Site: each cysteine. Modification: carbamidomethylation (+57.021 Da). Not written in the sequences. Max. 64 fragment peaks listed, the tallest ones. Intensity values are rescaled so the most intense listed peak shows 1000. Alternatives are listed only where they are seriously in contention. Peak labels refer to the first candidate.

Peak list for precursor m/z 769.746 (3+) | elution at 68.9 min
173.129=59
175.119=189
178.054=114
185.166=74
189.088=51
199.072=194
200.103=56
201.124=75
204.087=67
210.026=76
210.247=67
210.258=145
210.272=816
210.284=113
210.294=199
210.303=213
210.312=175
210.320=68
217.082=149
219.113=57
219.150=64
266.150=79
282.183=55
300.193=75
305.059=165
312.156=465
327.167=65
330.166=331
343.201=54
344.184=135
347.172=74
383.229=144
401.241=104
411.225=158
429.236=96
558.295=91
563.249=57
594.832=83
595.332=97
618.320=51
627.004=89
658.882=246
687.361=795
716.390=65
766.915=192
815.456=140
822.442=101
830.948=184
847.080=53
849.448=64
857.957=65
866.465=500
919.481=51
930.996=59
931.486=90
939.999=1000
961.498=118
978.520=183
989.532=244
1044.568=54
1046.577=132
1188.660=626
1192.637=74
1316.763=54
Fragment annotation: 173.129: int(SL-CO) | 175.119: y1+ | 189.088: a2+ | 199.072: b2-H2O+ | 200.103: int(AQ) | 201.124: int(SL) | 217.082: b2+ | 219.113: int(FA) | 282.183: int(SLV-H2O) | 300.193: int(SLV) | 312.156: b3-H2O+ | 330.166: b3+ | 344.184: y6++ | 347.172: int(FAQ) | 401.241: a4+ | 411.225: b4-H2O+ | 429.236: b4+ | 558.295: b5-H2O+ | 594.832: y10++ | 595.332: y10++ M+1 | 658.882: y11++ | 687.361: y6+ | 716.390: y12++ | 766.915: y13++ | 815.456: y7+ | 830.948: y14++ | 857.957: y15-NH3++ | 866.465: y15++ | 930.996: y16-H2O++ | 931.486: y16-NH3++ | 939.999: y16++ | 961.498: y8-NH3+ | 978.520: y8+ | 989.532: y17++ | 1188.660: y10+ | 1316.763: y11+
Ranking:
1. ESLVFAQTDKPIYKPGQMVR (very high)
PTMs: none
Elemental formula: C104H167N27O30S
Intensity explained: 68%
Bond coverage: 13 of 19
Protein: Alpha-2-macroglobulin-P (A2m, Q6GQT1)
Protein positions: 132-151
Species: Mus musculus
Order not shown by the fragments: E1-S2, P11-I12, P15-V19

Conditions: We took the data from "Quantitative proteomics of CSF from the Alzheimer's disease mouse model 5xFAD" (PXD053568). The sample derives from Mus musculus. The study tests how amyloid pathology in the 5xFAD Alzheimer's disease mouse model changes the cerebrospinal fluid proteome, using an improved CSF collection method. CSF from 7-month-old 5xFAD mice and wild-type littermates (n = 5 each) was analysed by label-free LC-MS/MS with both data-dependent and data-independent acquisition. Conditions of this sample: material: cerebrospinal fluid. Digested with trypsin. The measurements used Q Exactive HF as the mass spectrometer and HCD for fragmentation.